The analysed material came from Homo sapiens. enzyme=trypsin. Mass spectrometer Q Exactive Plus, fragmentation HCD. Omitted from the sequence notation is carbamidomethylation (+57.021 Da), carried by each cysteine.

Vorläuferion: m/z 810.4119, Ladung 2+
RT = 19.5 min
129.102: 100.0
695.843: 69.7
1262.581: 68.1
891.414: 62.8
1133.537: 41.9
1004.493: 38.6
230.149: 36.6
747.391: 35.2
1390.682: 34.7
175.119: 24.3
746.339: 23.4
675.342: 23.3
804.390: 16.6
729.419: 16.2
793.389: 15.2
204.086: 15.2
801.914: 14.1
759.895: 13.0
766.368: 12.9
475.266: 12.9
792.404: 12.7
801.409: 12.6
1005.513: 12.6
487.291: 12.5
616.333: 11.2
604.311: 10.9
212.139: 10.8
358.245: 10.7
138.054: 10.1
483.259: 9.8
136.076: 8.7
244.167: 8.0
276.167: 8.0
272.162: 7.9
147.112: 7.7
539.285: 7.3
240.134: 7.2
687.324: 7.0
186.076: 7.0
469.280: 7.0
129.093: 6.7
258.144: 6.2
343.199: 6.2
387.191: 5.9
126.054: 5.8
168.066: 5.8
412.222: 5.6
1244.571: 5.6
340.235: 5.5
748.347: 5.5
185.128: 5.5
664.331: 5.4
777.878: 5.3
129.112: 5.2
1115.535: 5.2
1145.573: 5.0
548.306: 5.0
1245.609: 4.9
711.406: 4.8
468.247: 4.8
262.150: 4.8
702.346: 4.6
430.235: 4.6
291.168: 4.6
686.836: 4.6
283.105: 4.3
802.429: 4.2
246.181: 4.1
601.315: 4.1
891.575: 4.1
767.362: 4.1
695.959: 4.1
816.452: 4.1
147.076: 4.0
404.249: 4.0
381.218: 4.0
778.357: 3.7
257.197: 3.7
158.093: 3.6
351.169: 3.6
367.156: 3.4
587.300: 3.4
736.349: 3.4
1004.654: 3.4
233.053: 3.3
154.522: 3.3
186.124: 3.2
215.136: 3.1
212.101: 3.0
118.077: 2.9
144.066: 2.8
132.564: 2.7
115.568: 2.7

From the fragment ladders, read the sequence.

The precursor at m/z 810.4119, charge 2+, has a neutral mass of 1618.809 Da.

y ions, from the C-terminus, starting at water plus a proton (19.018):
y1 175.119: +156.101 = R
y2 276.167: +101.048 = T
y4 475.266: +199.099 = a gap, perhaps A + Q
y5 604.311: +129.045 = E
y6 675.342: +71.031 = A
y7 804.390: +129.048 = E
y8 891.414: +87.024 = S
y9 1004.493: +113.079 = L/I
y10 1133.537: +129.044 = E
y11 1262.581: +129.044 = a gap consistent with E
y12 1390.682: +128.101 = K
Remainder from the last y ion to MH+: 229.13 = a gap, perhaps K + T

The b ladder begins at 1.007 (a proton) and is read from the N-terminus:
b2 230.149: +229.142 = a gap, perhaps K + T
b3 358.245: +128.096 = K
b4 487.291: +129.046 = a gap consistent with E
b5 616.333: +129.042 = E
b6 729.419: +113.086 = L/I
b7 816.452: +87.033 = S
b ion 1145.573: +329.121 = an unread stretch

Sequence with mass gaps: [229.142 Da]K[129.046 Da]ELSEAE[199.099 Da]TR. Mass does not tell L from I, so L stands for either.

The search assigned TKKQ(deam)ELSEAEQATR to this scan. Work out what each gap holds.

229.142: TK, 229.143 by calculation
129.046: Q(deam), 129.043 by calculation
199.099: QA, 199.096 by calculation
The peptide's calculated mass is 1618.816 Da.

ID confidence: 99%
Annotated peaks: y12²⁺ 695.843 | y11 1262.581 | y8 891.414 | y10 1133.537 | y9 1004.493 | b2 230.149 | y12 1390.682 | y1 175.119 | y6 675.342 | y7 804.390 | b6 729.419 | precursor-NH3²⁺ 801.914 | y13²⁺ 759.895 | y4 475.266 | precursor-H2O²⁺ 801.409 | b4 487.291 | b5 616.333 | y5 604.311 | b2-H2O 212.139 | b3 358.245 | y2 276.167 | y12-NH3²⁺ 687.324 | b4-H2O 469.280 | int. KQ(deam) 258.144 | int. KQ(deam)E 387.191 | y11-H2O 1244.571 | b3-H2O 340.235 | b12-NH3²⁺ 664.331 | y10-H2O 1115.535 | b10 1145.573 | b6-H2O 711.406 | y12-H2O²⁺ 686.836 | b7 816.452 | int. KK 257.197 | y1-NH3 158.093